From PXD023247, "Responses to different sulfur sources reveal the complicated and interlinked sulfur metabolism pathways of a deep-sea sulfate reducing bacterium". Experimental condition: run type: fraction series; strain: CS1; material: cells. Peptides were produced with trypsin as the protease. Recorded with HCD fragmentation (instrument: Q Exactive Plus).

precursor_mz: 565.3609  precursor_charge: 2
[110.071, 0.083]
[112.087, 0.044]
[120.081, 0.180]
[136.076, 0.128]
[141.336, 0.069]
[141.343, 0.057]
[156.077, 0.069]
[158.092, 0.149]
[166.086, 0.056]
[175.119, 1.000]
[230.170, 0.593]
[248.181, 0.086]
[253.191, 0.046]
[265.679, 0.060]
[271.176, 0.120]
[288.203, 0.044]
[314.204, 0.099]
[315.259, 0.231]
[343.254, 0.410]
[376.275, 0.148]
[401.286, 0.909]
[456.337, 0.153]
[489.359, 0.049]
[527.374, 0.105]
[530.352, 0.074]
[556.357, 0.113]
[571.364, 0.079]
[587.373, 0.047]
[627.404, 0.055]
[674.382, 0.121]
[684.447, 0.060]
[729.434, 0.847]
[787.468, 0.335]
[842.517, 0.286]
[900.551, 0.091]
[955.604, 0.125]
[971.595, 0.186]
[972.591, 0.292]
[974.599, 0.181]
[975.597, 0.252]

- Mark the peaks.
  y1 +R: 175.119
y2 +L: 288.203
y3 +L: 401.286
y6 +ASD: 674.382
y7 +I: 787.468
b1 +[TMT6plex]-I: 343.254
b2 +I: 456.337
b3 +A: 527.374
b5 +SD: 729.434
b6 +L: 842.517
b7 +L: 955.604
y1-NH3: 158.092
y2-NH3: 271.176
a1: 315.259
precursor-H2O++: 556.357
R-NH3 immonium: 112.087
tag ion: 230.170

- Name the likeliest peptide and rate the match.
  [TMT6plex]-IIASDLLR - very strong

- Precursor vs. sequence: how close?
  The deviation from the calculated m/z of 565.3608 is +0.3 ppm.

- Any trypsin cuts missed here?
  The peptide contains none.